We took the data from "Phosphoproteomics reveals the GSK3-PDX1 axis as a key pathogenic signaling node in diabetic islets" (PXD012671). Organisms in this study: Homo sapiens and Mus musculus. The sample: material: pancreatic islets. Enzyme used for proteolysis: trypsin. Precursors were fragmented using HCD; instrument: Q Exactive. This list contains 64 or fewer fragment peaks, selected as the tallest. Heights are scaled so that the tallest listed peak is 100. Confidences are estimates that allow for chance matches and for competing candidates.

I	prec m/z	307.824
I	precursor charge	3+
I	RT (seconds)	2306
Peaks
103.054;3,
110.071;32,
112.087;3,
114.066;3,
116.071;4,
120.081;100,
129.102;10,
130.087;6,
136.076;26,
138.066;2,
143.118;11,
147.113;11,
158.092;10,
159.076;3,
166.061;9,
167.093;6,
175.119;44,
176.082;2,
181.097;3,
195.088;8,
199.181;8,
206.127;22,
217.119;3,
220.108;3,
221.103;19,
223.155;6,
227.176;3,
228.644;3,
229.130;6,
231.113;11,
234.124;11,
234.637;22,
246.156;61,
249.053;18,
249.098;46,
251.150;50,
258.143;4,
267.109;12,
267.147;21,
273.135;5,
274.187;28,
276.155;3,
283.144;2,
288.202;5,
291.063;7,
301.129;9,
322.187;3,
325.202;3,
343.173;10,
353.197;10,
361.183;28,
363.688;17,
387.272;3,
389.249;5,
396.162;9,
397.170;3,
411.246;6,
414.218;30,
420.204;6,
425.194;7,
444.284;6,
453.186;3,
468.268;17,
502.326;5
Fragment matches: y1 +R (175.12) | y2 +A (246.16) | y3 +N(deam) (361.18) | y3^2 (181.10) | b2 +LH (251.15) | b3 +Y (414.22) | y1-NH3 (158.09) | y2-NH3 (229.13) | y3-H2O (343.17) | a2 (223.16) | internal HY-CO (273.14) | internal HY (301.13) | immonium H (110.07) | immonium R-NH3 (112.09) | immonium F (120.08) | immonium Y (136.08)
Sequence: LHYFN(deam)AR 95%
Modifications: deamidation on N5
Monoisotopic mass: 920.4505 Da
Share of listed intensity explained: 49%
Measured neutral mass: 920.450 Da